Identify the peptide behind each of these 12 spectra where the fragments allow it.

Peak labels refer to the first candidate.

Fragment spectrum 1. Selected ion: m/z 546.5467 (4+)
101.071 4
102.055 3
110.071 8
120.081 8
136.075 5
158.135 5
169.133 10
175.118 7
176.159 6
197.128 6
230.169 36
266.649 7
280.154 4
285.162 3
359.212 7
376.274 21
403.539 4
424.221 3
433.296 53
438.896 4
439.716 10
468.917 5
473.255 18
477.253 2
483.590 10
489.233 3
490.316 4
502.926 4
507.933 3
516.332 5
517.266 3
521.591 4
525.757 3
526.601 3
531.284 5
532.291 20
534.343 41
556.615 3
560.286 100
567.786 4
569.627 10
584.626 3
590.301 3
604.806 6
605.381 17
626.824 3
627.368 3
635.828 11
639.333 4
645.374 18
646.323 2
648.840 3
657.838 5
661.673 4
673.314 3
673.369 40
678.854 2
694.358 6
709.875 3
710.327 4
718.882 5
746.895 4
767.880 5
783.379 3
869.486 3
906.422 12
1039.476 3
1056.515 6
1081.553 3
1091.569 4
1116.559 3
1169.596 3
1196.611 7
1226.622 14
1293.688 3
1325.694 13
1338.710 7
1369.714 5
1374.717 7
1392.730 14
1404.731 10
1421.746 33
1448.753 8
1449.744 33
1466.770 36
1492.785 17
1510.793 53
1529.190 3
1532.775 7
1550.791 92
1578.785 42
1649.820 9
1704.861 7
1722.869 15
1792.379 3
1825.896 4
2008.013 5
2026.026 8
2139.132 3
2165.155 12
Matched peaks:
376.274 → y1
433.296 → y2
534.343 → y3
605.381 → y4
657.838 → y10++
1510.793 → y12
359.212 → b1
473.255 → b3
560.286 → b4
673.369 → b5
869.486 → b7
1578.785 → b13
1649.820 → b14
516.332 → y3-H2O
648.840 → y10-H2O++
1492.785 → y12-H2O
746.895 → y12-H2O++
532.291 → a4
645.374 → a5
1550.791 → a13
101.071 → imm. Q
102.055 → imm. E
230.169 → intact tag
Match: [+229.1629]-EGGSIPVTLSLQEATGK[+229.1629] with a calcium ion in place of two protons (+37.947 Da) (unlocalised)
P(correct): 0.90
Species: Nematostella vectensis

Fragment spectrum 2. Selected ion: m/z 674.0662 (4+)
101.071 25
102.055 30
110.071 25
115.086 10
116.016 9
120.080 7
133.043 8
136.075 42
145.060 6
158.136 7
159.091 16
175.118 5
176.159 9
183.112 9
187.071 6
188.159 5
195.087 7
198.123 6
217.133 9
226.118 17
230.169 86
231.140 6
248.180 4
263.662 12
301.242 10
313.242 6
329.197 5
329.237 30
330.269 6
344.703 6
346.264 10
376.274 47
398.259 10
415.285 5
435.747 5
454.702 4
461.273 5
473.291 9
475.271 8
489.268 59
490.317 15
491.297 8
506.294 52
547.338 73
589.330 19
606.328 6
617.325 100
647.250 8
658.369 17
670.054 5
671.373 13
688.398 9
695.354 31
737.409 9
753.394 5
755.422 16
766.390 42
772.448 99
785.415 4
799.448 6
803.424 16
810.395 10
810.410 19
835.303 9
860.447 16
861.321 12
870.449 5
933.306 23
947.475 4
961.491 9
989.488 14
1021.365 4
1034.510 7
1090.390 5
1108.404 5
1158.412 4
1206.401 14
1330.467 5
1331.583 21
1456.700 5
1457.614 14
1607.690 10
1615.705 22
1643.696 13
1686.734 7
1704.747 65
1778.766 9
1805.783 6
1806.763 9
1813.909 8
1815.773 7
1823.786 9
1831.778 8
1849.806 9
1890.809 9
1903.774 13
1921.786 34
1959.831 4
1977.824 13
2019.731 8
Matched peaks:
376.274 → y1
490.317 → y2
547.338 → y3
772.448 → y5
1607.690 → y11
1704.747 → y12
1890.809 → y14
1977.824 → y15
329.237 → b1
489.268 → b2
617.325 → b3
803.424 → b5
860.447 → b6
989.488 → b7
1457.614 → b11
1643.696 → b12
1806.763 → b13
1921.786 → b14
473.291 → y2-NH3
658.369 → y4-NH3
755.422 → y5-NH3
870.449 → y6-NH3
1686.734 → y12-H2O
1815.773 → y13-H2O
1959.831 → y15-H2O
785.415 → b5-H2O
1903.774 → b14-H2O
301.242 → a1
461.273 → a2
589.330 → a3
961.491 → a7
1615.705 → a12
1778.766 → a13
145.060 → int SG
187.071 → int GE
198.123 → int PQ-CO
226.118 → int PQ
101.071 → imm. Q
102.055 → imm. E
120.080 → imm. F
133.043 → imm. C(cam)
136.075 → imm. Y
159.091 → imm. W
230.169 → intact tag
Match: [+229.1629]-VC[+57.0215]QVSGEPFEGWYDPQGNK[+229.1629], carrying a calcium ion in place of two protons (+37.947 Da) at an undetermined site
P(correct): 0.90
Species: Nematostella vectensis

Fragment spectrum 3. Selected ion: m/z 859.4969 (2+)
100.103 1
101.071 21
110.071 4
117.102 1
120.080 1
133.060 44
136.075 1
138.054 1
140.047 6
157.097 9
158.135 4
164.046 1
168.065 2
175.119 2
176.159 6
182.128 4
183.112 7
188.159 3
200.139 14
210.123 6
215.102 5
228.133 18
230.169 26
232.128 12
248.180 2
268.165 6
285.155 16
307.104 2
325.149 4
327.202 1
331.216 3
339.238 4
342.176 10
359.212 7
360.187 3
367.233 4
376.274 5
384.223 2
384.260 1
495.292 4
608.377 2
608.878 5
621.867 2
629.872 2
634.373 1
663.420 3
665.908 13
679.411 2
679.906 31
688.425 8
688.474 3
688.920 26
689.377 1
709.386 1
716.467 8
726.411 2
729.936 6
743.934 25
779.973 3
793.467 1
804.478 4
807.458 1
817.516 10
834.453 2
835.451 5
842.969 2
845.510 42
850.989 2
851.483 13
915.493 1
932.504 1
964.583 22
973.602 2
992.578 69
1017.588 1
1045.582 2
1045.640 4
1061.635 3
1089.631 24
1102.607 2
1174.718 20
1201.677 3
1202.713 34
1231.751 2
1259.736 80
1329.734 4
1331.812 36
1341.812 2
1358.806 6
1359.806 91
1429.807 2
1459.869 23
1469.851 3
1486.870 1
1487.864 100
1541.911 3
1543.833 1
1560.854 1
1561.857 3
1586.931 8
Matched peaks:
133.060 → y1
232.128 → y2
360.187 → y3
726.411 → y7
359.212 → b1
716.467 → b2
845.510 → b3
992.578 → b4
1089.631 → b5
1202.713 → b6
1259.736 → b7
1358.806 → b8
679.906 → b8++
1486.870 → b9
743.934 → b9++
793.467 → b10++
215.102 → y2-NH3
342.176 → y3-H2O
709.386 → y7-NH3
331.216 → a1
688.474 → a2
817.516 → a3
964.583 → a4
1061.635 → a5
1174.718 → a6
850.989 → precursor-NH3++
157.097 → int GV
200.139 → int VQ-CO
228.133 → int VQ
268.165 → int PIG
285.155 → int GVQ
327.202 → int VQV
367.233 → int PIGV
384.223 → int GVQV
495.292 → int PIGVQ
634.373 → int K[+229.1629]EF
101.071 → imm. Q
120.080 → imm. F
230.169 → intact tag
Match: [+229.1629]-EK[+229.1629]EFPIGVQVN
P(correct): 0.99
Share of listed intensity explained: 56%
Species: Nematostella vectensis

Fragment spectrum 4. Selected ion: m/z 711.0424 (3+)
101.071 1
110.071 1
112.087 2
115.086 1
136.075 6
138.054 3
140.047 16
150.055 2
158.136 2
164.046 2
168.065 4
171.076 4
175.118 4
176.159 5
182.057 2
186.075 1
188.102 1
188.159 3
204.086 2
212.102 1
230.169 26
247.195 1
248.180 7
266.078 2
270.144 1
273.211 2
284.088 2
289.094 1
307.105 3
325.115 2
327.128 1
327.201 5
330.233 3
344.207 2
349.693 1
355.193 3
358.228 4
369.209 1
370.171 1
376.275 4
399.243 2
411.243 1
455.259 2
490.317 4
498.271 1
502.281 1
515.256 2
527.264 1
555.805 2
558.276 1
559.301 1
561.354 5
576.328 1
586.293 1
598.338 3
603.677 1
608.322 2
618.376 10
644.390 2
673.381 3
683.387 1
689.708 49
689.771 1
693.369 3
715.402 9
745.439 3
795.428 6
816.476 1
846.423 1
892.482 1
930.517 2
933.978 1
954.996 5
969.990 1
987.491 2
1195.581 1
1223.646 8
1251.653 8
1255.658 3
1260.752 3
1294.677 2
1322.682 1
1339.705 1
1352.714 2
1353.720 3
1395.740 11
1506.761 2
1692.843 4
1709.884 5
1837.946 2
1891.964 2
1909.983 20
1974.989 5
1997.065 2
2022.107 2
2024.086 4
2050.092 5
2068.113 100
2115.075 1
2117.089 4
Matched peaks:
376.275 → y1
490.317 → y2
561.354 → y3
358.228 → b1
502.281 → b3
559.301 → b4
715.402 → b5
455.259 → b7++
1251.653 → b10
1322.682 → b11
644.390 → y4-CH4SO
745.439 → y5-CH4SO
816.476 → y6-CH4SO
930.517 → y7-CH4SO
1255.658 → y10-CH4SO
1352.714 → y11-CH4SO
1709.884 → y15-CH4SO
349.693 → b5-NH3++
795.428 → b6-NH3
892.482 → b7-NH3
1506.761 → b13-CH4SO
330.233 → a1
1223.646 → a10
1294.677 → a11
689.708 → precursor-CH4SO+++
101.071 → imm. Q
112.087 → imm. R-NH3
230.169 → intact tag
1353.720 → y11-CH4SO 13C
Match: [+229.1629]-QSGGRPPPMNATM[+15.9949]ANK[+229.1629]
P(correct): 0.85
Share of listed intensity explained: 34%
Species: Nematostella vectensis

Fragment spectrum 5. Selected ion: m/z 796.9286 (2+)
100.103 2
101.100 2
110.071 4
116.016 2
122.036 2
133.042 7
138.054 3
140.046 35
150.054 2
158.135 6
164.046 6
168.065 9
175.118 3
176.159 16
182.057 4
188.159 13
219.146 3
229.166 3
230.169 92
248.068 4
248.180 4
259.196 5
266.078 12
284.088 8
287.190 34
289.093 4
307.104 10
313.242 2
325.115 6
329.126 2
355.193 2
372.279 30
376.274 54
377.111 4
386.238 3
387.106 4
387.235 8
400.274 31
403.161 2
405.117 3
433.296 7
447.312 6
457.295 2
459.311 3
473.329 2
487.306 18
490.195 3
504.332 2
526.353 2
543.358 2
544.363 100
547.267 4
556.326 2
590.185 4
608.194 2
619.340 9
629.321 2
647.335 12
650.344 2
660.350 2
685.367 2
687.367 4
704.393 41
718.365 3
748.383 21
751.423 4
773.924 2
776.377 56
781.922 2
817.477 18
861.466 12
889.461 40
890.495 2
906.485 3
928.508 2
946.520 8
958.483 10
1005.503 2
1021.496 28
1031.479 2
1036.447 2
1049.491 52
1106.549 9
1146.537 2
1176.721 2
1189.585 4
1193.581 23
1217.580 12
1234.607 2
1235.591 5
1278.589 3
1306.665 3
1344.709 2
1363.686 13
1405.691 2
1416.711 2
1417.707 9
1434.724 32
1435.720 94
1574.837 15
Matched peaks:
376.274 → y1
447.312 → y2
544.363 → y3
704.393 → y4
817.477 → y5
946.520 → y6
1106.549 → y7
1193.581 → y8
1306.665 → y9
287.190 → b1
400.274 → b2
487.306 → b3
647.335 → b4
776.377 → b5
889.461 → b6
1049.491 → b7
1146.537 → b8
1217.580 → b9
526.353 → y3-H2O
687.367 → y4-NH3
928.508 → y6-H2O
629.321 → b4-H2O
1031.479 → b7-H2O
259.196 → a1
372.279 → a2
459.311 → a3
619.340 → a4
748.383 → a5
861.466 → a6
1021.496 → a7
1189.585 → a9
248.068 → int SC[+57.0215]
329.126 → int C[+57.0215]PA
377.111 → int SC[+57.0215]E
403.161 → int C[+57.0215]EL
490.195 → int ISC[+57.0215]E
133.042 → imm. C(cam)
230.169 → intact tag
Match: [+229.1629]-GISC[+57.0215]ELC[+57.0215]PAK[+229.1629]
P(correct): 0.99
Share of listed intensity explained: 64%
Species: Nematostella vectensis

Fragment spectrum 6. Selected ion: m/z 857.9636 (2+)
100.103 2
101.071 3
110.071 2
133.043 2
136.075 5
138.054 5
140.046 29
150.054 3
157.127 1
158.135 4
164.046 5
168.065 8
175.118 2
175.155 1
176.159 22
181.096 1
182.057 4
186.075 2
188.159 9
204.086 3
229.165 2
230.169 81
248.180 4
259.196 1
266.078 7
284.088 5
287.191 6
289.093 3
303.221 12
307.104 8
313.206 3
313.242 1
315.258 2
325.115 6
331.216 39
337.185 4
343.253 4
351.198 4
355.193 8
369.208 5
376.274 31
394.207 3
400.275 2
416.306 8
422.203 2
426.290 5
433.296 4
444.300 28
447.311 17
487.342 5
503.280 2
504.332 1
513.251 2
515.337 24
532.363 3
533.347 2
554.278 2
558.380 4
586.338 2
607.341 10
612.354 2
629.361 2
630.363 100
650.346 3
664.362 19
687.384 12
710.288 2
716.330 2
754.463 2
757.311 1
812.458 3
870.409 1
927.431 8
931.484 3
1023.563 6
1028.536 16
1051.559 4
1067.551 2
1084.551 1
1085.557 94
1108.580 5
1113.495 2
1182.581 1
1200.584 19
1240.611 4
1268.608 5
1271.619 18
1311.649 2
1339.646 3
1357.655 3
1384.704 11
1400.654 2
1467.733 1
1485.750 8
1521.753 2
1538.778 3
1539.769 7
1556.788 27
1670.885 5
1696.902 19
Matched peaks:
376.274 → y1
447.311 → y2
607.341 → y3
664.362 → y4
931.484 → y7
1028.536 → y8
1085.557 → y9
1200.584 → y10
1271.619 → y11
1384.704 → y12
331.216 → b1
444.300 → b2
515.337 → b3
630.363 → b4
687.384 → b5
1051.559 → b9
1108.580 → b10
1268.608 → b11
1339.646 → b12
1182.581 → y10-H2O
426.290 → b2-H2O
612.354 → b4-H2O
303.221 → a1
416.306 → a2
487.342 → a3
1023.563 → a9
1240.611 → a11
1311.649 → a12
289.093 → int GC[+57.0215]A
422.203 → int PN[-17.0265]GIG
133.043 → imm. C(cam)
230.169 → intact tag
Match: [+229.1629]-TLADGPN[-17.0265]GIGC[+57.0215]AK[+229.1629]
P(correct): 0.70

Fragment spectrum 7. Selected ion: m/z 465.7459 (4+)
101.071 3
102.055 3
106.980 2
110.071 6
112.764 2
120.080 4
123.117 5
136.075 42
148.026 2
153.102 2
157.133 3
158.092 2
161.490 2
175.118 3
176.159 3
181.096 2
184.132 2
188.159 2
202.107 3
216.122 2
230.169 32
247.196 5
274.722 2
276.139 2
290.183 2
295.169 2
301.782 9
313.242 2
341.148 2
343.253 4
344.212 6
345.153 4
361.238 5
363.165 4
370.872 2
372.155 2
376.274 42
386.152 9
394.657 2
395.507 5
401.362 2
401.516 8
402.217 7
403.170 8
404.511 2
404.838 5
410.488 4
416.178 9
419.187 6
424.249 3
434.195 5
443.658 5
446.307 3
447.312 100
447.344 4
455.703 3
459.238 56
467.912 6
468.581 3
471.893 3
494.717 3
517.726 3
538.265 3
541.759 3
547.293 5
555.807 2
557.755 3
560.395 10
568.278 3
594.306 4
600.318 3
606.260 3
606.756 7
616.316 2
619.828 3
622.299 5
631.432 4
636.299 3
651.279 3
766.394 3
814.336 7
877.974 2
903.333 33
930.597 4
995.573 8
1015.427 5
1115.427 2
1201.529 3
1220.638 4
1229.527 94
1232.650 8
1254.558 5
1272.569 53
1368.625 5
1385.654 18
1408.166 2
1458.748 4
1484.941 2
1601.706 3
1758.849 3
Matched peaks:
376.274 → y1
447.312 → y2
560.395 → y3
631.432 → y4
555.807 → y8++
619.828 → y9++
344.212 → b1
459.238 → b2
622.299 → b3
903.333 → b5
1229.527 → b8
547.293 → y8-NH3++
1220.638 → y9-H2O
594.306 → a3
1201.529 → a8
101.071 → imm. Q
136.075 → imm. Y
230.169 → intact tag
Match: [+229.1629]-NDYQDIVNAIAK[+229.1629] + a calcium ion in place of two protons (+37.947 Da) (site open)
P(correct): 0.90
Species: Nematostella vectensis

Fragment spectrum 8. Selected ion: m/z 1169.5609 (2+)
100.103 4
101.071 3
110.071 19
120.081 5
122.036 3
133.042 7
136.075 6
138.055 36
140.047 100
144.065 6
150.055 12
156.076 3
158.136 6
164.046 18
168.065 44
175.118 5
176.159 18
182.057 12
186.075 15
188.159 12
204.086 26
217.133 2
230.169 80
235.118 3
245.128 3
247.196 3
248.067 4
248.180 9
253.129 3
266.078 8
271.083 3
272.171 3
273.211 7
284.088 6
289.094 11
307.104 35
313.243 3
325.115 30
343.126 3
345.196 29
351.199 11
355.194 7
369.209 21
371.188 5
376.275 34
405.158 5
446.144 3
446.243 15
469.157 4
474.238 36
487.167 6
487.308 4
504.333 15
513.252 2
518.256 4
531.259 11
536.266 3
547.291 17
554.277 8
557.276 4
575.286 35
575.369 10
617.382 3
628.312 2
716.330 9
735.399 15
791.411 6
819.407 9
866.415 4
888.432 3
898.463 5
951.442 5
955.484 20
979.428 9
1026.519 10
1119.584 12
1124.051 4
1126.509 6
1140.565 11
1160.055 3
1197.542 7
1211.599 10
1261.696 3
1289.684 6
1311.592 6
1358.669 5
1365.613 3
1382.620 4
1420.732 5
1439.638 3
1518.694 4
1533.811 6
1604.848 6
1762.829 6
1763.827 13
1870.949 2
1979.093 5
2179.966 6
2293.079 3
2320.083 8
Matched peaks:
376.275 → y1
504.333 → y2
575.369 → y3
735.399 → y4
898.463 → y5
955.484 → y6
1026.519 → y7
1140.565 → y8
1211.599 → y9
1358.669 → y10
1518.694 → y11
1762.829 → y13
345.196 → b1
474.238 → b2
575.286 → b3
819.407 → b5
979.428 → b6
1126.509 → b7
1197.542 → b8
1311.592 → b9
1382.620 → b10
1439.638 → b11
487.308 → y2-NH3
557.276 → b3-H2O
446.243 → a2
547.291 → a3
791.411 → a5
951.442 → a6
1160.055 → precursor-H2O++
405.158 → int PFC[+57.0215]
101.071 → imm. Q
120.081 → imm. F
133.042 → imm. C(cam)
136.075 → imm. Y
230.169 → intact tag
1763.827 → y13 13C
Match: [+229.1629]-DETPFC[+57.0215]FANAGYC[+57.0215]AQK[+229.1629] at M+1
P(correct): 0.99
Share of listed intensity explained: 42%
Species: Nematostella vectensis

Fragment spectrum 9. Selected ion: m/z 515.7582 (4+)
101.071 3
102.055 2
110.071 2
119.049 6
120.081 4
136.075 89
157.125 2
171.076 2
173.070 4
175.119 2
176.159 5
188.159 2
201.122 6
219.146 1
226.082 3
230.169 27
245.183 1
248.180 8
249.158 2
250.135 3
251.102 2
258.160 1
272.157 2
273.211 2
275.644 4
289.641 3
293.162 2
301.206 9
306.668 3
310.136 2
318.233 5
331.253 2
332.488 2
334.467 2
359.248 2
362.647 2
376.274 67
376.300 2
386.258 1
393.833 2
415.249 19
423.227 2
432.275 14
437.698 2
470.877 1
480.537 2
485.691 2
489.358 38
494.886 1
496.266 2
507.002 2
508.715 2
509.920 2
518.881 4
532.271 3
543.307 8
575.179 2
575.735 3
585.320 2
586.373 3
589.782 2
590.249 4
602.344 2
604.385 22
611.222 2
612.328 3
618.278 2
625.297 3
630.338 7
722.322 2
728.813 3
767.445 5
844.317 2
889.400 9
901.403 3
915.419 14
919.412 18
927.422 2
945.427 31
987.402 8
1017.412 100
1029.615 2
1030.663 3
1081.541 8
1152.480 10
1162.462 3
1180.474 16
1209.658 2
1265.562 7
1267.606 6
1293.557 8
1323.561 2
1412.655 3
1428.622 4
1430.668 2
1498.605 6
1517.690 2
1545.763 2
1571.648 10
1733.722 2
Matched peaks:
376.274 → y1
489.358 → y2
245.183 → y2++
604.385 → y3
767.445 → y4
1267.606 → y8
1430.668 → y9
1517.690 → y10
301.206 → b1
415.249 → b2
543.307 → b3
630.338 → b4
1017.412 → b7
1180.474 → b8
1293.557 → b9
1571.648 → b11
359.248 → y1-NH3
586.373 → y3-H2O
589.782 → y7-H2O++
625.297 → y8-H2O++
1412.655 → y9-H2O
612.328 → b4-H2O
1162.462 → b8-H2O
273.211 → a1
602.344 → a4
1152.480 → a8
1265.562 → a9
251.102 → int SY
101.071 → imm. Q
136.075 → imm. Y
230.169 → intact tag
Match: [+229.1629]-ANQSYADYLYDLK[+229.1629] with a potassium ion in place of a proton (+37.956 Da); the site is not settled
P(correct): 0.90
Species: Nematostella vectensis

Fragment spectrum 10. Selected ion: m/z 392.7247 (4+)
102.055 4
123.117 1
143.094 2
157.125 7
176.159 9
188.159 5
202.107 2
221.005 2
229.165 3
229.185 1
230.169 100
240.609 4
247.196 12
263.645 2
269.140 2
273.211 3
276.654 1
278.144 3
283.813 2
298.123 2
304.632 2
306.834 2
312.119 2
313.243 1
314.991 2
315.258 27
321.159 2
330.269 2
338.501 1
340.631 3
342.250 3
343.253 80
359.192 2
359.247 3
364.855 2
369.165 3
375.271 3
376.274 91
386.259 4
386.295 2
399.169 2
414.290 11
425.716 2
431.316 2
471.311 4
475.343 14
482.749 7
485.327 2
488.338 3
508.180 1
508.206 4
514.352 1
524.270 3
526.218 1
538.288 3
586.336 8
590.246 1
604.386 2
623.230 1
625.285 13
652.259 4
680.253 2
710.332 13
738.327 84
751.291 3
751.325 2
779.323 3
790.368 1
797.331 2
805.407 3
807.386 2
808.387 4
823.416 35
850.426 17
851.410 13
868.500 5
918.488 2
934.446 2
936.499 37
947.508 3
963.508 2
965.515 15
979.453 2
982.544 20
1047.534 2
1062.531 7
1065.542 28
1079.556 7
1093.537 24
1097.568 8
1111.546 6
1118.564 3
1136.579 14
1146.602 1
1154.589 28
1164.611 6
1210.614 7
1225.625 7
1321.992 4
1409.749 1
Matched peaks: nothing assigned
Match: none found

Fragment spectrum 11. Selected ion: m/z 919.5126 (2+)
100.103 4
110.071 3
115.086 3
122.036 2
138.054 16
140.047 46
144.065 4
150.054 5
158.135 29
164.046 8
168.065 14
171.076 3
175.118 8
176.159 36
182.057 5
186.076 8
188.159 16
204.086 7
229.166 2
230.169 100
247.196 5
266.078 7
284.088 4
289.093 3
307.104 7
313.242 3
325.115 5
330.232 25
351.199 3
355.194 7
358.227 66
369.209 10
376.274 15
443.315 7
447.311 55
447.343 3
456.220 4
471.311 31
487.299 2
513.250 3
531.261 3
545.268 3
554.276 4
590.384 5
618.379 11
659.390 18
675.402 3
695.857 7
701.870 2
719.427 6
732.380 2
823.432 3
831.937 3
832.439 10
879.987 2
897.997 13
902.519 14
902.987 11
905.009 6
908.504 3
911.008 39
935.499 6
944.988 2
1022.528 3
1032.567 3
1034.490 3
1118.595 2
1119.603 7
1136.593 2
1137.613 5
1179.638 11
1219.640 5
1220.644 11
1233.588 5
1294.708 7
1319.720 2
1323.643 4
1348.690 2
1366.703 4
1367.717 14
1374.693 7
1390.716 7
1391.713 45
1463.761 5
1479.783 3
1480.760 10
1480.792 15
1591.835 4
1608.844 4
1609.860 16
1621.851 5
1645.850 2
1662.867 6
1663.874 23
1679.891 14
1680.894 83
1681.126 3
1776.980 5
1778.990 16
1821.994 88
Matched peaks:
376.274 → y1
447.311 → y2
659.390 → y4
902.519 → y6
1118.595 → y8
1219.640 → y9
1366.703 → y10
1479.783 → y11
358.227 → b1
471.311 → b2
618.379 → b3
719.427 → b4
935.499 → b6
1022.528 → b7
1390.716 → b10
695.857 → b10++
1348.690 → y10-H2O
330.232 → a1
443.315 → a2
590.384 → a3
456.220 → int SRPD
230.169 → intact tag
1119.603 → y8 13C
1220.644 → y9 13C
1367.717 → y10 13C
1391.713 → b10 13C
1480.792 → y11 13C
Match: [+229.1629]-QLFTSESRPDAK[+229.1629] at M+1
P(correct): 0.99
Share of listed intensity explained: 40%
Species: Nematostella vectensis

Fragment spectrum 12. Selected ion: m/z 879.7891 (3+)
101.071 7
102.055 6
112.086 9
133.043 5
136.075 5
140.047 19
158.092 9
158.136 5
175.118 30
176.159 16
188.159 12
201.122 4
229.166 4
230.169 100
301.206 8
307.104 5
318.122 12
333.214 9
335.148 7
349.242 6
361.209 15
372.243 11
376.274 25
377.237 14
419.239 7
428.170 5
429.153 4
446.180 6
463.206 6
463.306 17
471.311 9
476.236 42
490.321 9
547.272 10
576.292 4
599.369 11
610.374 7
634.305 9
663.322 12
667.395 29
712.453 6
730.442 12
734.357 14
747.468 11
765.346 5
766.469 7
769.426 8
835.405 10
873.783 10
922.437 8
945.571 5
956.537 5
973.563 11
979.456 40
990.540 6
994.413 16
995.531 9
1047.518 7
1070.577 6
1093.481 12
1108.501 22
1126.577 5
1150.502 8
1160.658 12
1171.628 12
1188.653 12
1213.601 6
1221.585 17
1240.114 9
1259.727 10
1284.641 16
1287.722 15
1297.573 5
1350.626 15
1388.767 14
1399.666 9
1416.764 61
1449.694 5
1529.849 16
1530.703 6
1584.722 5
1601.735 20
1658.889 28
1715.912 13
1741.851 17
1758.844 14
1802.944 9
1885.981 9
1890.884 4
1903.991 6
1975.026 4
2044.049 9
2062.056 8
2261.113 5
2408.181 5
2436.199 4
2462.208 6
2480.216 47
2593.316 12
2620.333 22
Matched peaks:
175.118 → y1
335.148 → y2
463.206 → y3
576.292 → y4
663.322 → y5
734.357 → y6
835.405 → y7
922.437 → y8
979.456 → y9
1108.501 → y10
1221.585 → y11
1350.626 → y12
1449.694 → y13
1890.884 → y17
2261.113 → y20
377.237 → b1
490.321 → b2
747.468 → b4
973.563 → b6
1188.653 → b8
1287.722 → b9
1416.764 → b10
1529.849 → b11
1658.889 → b12
1715.912 → b13
1802.944 → b14
1903.991 → b15
1975.026 → b16
2062.056 → b17
158.092 → y1-NH3
318.122 → y2-NH3
446.180 → y3-NH3
730.442 → b4-NH3
956.537 → b6-NH3
1070.577 → b7-NH3
1171.628 → b8-NH3
1885.981 → b15-H2O
2044.049 → b17-H2O
349.242 → a1
945.571 → a6
1160.658 → a8
1259.727 → a9
1388.767 → a10
873.783 → precursor-H2O+++
201.122 → int TV
101.071 → imm. Q
102.055 → imm. E
112.086 → imm. R-NH3
133.043 → imm. C(cam)
230.169 → intact tag
Match: [+229.1629]-FITRPENTVELEGSTASLQC[+57.0215]R
P(correct): 0.99
Share of listed intensity explained: 54%
Species: Nematostella vectensis

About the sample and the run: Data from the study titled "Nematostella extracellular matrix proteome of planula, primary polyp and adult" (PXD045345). In terms of species, the sample is from Nematostella vectensis. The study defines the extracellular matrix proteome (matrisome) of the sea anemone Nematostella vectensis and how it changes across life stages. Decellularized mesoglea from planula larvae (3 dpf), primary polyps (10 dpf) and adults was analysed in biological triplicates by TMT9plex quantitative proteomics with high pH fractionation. The digestion used trypsin. Which instrument? Q Exactive.